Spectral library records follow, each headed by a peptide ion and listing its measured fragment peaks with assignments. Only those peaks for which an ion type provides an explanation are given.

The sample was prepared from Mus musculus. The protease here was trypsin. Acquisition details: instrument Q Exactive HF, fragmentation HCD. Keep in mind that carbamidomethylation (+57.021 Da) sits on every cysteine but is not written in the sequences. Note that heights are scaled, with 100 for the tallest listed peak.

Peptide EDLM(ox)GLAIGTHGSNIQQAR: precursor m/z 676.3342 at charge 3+
157.133|16 [internal LA-CO]
171.112|17 [internal GL]
175.119|33 [y(1)]
185.128|11 [internal LA]
205.064|16 [internal M(ox)G]
217.081|20 [a(2)]
227.065|26 [b(2)-H2O]
242.149|35 [internal IQ]
245.076|56 [b(2)]
340.149|37 [b(3)-H2O]
358.158|14 [b(3)]
374.210|10 [y(3)]
389.183|11 [internal M(ox)GLA]
487.184|22 [b(4)-H2O]
502.273|22 [y(4)]
505.759|36 [y(9)^2]
544.206|25 [b(5)-H2O]
584.791|28 [y(11)^2]
641.332|28 [y(12)^2]
667.855|10 [y(13)-H2O^2]
729.397|10 [y(6)]
733.393|11 [y(14)^2]
753.394|10 [y(15)-NH3^2]
761.905|31 [y(15)^2]
816.428|24 [y(7)]
873.451|100 [y(8)]
1010.510|39 [y(9)]
1111.552|11 [y(10)]
1168.575|51 [y(11)]
Certainty: 99%

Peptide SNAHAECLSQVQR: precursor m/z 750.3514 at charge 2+
158.092|6 [y(1)-NH3]
175.118|57 [y(1)]
202.081|26 [b(2)]
256.089|4 [b(3)-NH3]
303.176|5 [y(2)]
382.184|30 [a(4)]
402.244|5 [y(3)]
410.176|31 [b(4)]
453.218|6 [a(5)]
481.213|17 [b(5)]
610.261|7 [b(6)]
614.298|25 [y(10)^2]
617.333|20 [y(5)]
649.815|5 [y(11)^2]
730.413|7 [y(6)]
890.449|33 [y(7)]
1019.491|46 [y(8)]
1090.527|100 [y(9)]
1227.582|14 [y(10)]
Certainty: 99%

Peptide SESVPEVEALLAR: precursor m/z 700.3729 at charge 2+
158.092|2 [y(1)-NH3]
175.118|15 [y(1)]
189.086|18 [a(2)]
197.128|6 [internal VP]
199.071|5 [b(2)-H2O]
199.107|9 [internal PE-CO]
217.081|35 [b(2)]
227.102|13 [internal PE]
246.155|7 [y(2)]
286.102|60 [b(3)-H2O]
304.113|23 [b(3)]
326.171|5 [internal VPE]
385.171|6 [b(4)-H2O]
499.288|10 [y(9)^2]
543.365|8 [y(5)]
672.405|8 [y(6)]
771.476|14 [y(7)]
900.510|7 [y(8)]
997.565|100 [y(9)]
1183.666|7 [y(11)]
Certainty: 99%